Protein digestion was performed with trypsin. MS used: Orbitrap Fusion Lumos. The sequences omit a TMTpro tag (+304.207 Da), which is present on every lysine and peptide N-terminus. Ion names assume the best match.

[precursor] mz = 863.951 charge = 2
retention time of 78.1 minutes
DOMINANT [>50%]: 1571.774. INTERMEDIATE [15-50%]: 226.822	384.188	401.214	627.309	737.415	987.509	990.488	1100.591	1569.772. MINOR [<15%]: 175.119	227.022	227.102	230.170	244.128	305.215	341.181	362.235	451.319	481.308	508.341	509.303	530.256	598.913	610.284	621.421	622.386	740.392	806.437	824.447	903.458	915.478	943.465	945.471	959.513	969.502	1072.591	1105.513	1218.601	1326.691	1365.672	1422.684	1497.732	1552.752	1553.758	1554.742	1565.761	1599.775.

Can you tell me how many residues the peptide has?
It has 12 residues.

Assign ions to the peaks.
175.119,y1
227.102,internal-PE
305.215,intact tag
362.235,b1
384.188,y3-NH3
401.214,y3
481.308,a2
509.303,b2
530.256,y4
610.284,y5-NH3
622.386,b3
627.309,y5
737.415,b4
740.392,y6
806.437,b5-H2O
824.447,b5
903.458,y7
959.513,a6
969.502,b6-H2O
987.509,b6
990.488,y8
1072.591,a7
1100.591,b7
1105.513,y9
1218.601,y10
1326.691,b9
1365.672,y11

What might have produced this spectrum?
GFLDSYIPEPER
Assignment confidence: almost certain, 99%